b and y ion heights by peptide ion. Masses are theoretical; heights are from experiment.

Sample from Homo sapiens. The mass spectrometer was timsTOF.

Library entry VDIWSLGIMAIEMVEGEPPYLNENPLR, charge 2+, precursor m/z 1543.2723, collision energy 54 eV
'628.341','71' y5
'855.468','100' y7
'884.488','47' b8
'1212.637','66' y10
'1341.680','35' y11
'1527.744','37' y13

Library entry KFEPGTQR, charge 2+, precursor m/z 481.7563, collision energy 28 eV
'276.171','7' b2
'303.178','5' y2
'404.225','3' y3
'405.213','21' b3
'461.247','4' y4
'558.299','100' y5
'559.287','8' b5
'660.335','7' b6
'687.342','42' y6
'788.394','5' b7
'834.410','25' y7

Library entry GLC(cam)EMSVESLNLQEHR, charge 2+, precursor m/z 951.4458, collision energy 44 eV
'331.143','85' b3
'441.220','62' y3
'460.186','36' b4
'569.279','46' y4
'591.227','70' b5
'777.327','71' b7
'796.406','23' y6
'909.490','68' y7
'996.522','100' y8
'1125.565','84' y9
'1224.633','43' y10
'1311.665','46' y11
'1442.706','31' y12

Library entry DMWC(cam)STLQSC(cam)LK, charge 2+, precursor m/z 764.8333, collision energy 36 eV
'247.075','57' b2
'420.228','45' y3
'433.154','29' b3
'507.260','70' y4
'593.185','100' b4
'635.318','66' y5
'680.217','28' b5
'748.402','32' y6
'781.264','34' b6
'849.450','69' y7
'894.348','24' b7
'936.482','55' y8
'1022.407','20' b8
'1096.513','48' y9
'1109.439','34' b9

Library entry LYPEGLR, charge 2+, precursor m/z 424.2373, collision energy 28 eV
'288.203','29' y2
'345.224','37' y3
'474.267','100' y4
'503.250','5' b4
'571.320','6' y5
'673.356','14' b6

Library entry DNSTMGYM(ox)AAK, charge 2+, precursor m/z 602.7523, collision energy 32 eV
'218.150','17' y2
'230.077','24' b2
'289.187','23' y3
'317.109','16' b3
'418.157','14' b4
'436.222','40' y4
'599.286','19' y5
'606.219','23' b6
'656.307','51' y6
'769.282','12' b7
'787.348','100' y7
'888.395','35' y8
'916.318','10' b8
'975.427','39' y9

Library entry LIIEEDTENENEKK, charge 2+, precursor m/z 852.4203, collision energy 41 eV
'340.259','100' b3
'469.302','69' b4
'598.345','75' b5
'713.372','67' b6
'761.379','41' y6
'814.419','61' b7
'890.421','52' y7
'943.462','57' b8
'991.469','48' y8
'1106.496','59' y9
'1235.539','92' y10
'1364.581','66' y11
'1477.665','81' y12
'1557.728','29' b13

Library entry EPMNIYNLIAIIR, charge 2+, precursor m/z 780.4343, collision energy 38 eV
'288.203','51' y2
'401.287','74' y3
'472.186','100' b4
'472.324','86' y4
'585.270','39' b5
'585.408','67' y5
'698.492','51' y6
'812.535','31' y7
'975.599','92' y8
'1088.683','94' y9

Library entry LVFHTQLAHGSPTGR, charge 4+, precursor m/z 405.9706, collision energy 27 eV
'333.188','49' y3
'356.180','15' y7^2
'430.241','59' y4
'517.273','41' y5
'562.794','48' y11^2
'574.294','64' y6
'596.317','28' b11^2
'631.323','62' y12^2
'711.353','27' y7
'726.393','37' b6
'782.390','51' y8
'839.477','17' b7
'895.474','46' y9
'1124.581','100' y11

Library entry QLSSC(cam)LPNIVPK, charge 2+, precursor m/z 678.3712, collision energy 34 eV
'242.150','100' b2
'244.166','40' y2
'329.182','38' b3
'343.234','26' y3
'416.214','49' b4
'570.361','51' y5
'667.414','53' y6
'689.329','36' b6
'780.498','38' y7
'786.381','79' b7
'940.528','29' y8
'1013.508','51' b9
'1027.560','21' y9
'1112.577','43' b10
'1114.593','51' y10
'1227.677','18' y11

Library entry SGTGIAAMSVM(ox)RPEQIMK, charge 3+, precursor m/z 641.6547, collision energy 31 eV
'278.153','59' y2
'416.214','44' b5
'519.296','44' y4
'558.288','100' b7
'617.818','84' y10^2
'683.338','40' y11^2
'718.857','53' y12^2
'754.375','71' y13^2
'810.917','33' y14^2
'839.428','42' y15^2
'889.952','47' y16^2

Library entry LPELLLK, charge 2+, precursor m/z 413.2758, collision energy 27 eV
'211.144','11' b2
'340.187','54' b3
'373.281','31' y3
'453.271','59' b4
'486.365','31' y4
'566.355','22' b5
'615.408','7' y5
'679.439','11' b6
'712.460','100' y6

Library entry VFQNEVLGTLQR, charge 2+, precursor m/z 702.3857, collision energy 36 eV
'303.178','35' y2
'375.203','23' b3
'489.246','24' b4
'517.309','51' y4
'574.331','44' y5
'618.288','31' b5
'687.415','100' y6
'717.357','25' b6
'786.483','65' y7
'830.441','12' b7
'915.526','16' y8
'1029.569','47' y9
'1157.627','17' y10
'1304.696','18' y11

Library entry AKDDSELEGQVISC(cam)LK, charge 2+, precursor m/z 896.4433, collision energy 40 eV
'315.166','70' b3
'420.228','45' y3
'430.193','70' b4
'507.260','73' y4
'620.344','40' y5
'646.268','41' b6
'719.412','50' y6
'759.352','47' b7
'847.471','32' y7
'888.395','37' b8
'904.492','50' y8
'945.416','100' b9
'1033.535','82' y9
'1073.475','50' b10
'1146.619','23' y10
'1275.661','50' y11
'1372.659','28' b13